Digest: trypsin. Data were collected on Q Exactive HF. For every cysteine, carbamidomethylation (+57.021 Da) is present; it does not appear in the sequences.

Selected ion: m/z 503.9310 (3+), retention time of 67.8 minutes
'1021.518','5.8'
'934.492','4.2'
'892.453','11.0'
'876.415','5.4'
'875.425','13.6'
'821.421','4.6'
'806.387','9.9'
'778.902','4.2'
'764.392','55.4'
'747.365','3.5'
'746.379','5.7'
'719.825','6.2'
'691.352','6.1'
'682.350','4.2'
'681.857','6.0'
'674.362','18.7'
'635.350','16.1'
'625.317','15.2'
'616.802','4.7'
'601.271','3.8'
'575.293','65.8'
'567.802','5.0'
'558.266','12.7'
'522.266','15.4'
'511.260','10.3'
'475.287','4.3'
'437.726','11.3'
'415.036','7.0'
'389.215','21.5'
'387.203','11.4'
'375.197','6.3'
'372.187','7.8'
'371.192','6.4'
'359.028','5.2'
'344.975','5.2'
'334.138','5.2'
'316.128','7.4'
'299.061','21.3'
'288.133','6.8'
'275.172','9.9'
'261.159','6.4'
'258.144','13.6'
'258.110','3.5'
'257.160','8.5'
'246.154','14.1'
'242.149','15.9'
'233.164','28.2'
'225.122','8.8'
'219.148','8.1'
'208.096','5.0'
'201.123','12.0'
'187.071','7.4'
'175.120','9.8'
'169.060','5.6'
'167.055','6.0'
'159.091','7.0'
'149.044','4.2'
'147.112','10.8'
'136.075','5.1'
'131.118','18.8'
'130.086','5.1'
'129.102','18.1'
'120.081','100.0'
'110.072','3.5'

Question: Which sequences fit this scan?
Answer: FLDLSKDSESIQK [0.99]

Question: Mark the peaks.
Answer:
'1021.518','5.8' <y9>
'934.492','4.2' <y8>
'892.453','11.0' <?>
'876.415','5.4' <?>
'875.425','13.6' <?>
'821.421','4.6' <?>
'806.387','9.9' <y7>
'778.902','4.2' <?>
'764.392','55.4' <?>
'747.365','3.5' <?>
'746.379','5.7' <?>
'719.825','6.2' <?>
'691.352','6.1' <y6>
'682.350','4.2' <?>
'681.857','6.0' <y12^2>
'674.362','18.7' <?>
'635.350','16.1' <?>
'625.317','15.2' <y11^2>
'616.802','4.7' <y11-NH3^2>
'601.271','3.8' <?>
'575.293','65.8' <?>
'567.802','5.0' <y10^2>
'558.266','12.7' <?>
'522.266','15.4' <?>
'511.260','10.3' <y9^2>
'475.287','4.3' <y4>
'437.726','11.3' <?>
'415.036','7.0' <?>
'389.215','21.5' <?>
'387.203','11.4' <?>
'375.197','6.3' <?>
'372.187','7.8' <?>
'371.192','6.4' <?>
'359.028','5.2' <?>
'344.975','5.2' <?>
'334.138','5.2' <?>
'316.128','7.4' <?>
'299.061','21.3' <?>
'288.133','6.8' <?>
'275.172','9.9' <y2>
'261.159','6.4' <b2>
'258.144','13.6' <y2-NH3>
'258.110','3.5' <?>
'257.160','8.5' <y2-H2O>
'246.154','14.1' <?>
'242.149','15.9' <?>
'233.164','28.2' <a2>
'225.122','8.8' <?>
'219.148','8.1' <?>
'208.096','5.0' <?>
'201.123','12.0' <?>
'187.071','7.4' <?>
'175.120','9.8' <?>
'169.060','5.6' <?>
'167.055','6.0' <?>
'159.091','7.0' <?>
'149.044','4.2' <?>
'147.112','10.8' <y1>
'136.075','5.1' <?>
'131.118','18.8' <?>
'130.086','5.1' <y1-NH3>
'129.102','18.1' <y1-H2O>
'120.081','100.0' <imm. F>
'110.072','3.5' <?>
Likely co-fragmented peptide: IQELFEAR (2+), giving y1 175.120, b2 242.149, y2 246.154, b3 371.192, y3 375.197, y4 522.266, y5 635.350, y6 764.392, y7 892.453